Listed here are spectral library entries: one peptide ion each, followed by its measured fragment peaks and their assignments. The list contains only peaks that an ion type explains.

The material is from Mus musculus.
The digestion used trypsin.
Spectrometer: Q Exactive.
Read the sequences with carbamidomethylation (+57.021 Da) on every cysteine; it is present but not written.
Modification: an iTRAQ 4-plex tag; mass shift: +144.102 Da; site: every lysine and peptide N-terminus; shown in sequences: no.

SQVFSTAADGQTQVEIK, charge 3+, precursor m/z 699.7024
459.268   1000 <b3>, 291.215   964 <y1>, 404.299   698 <y2>, 606.337   517 <b4>, 533.341   490 <y3>, 632.410   447 <y4>, 360.200   443 <b2>, 776.407   354 <b6-H2O>
515.331   326 <y3-H2O>, 675.359   240 <b5-H2O>, 847.444   205 <b7-H2O>, 431.273   201 <a3>, 230.113   193 <QT internal>, 861.517   171 <y6>, 120.081   165 <imm(F)>, 743.443   163 <y5-NH3>
693.369   161 <b5>, 145.109   137 <whole tag>, 578.342   125 <a4>, 760.469   111 <y5>, 865.454   109 <b7>, 794.417   99 <b6>, 936.491   89 <b8>, 212.103   88 <QT-H2O internal>
1051.519   85 <b9>, 186.087   78 <GQ internal>, 101.071   71 <imm(Q)>, 232.141   68 <b1>, 742.457   57 <y5-H2O>
Confidence: 0.90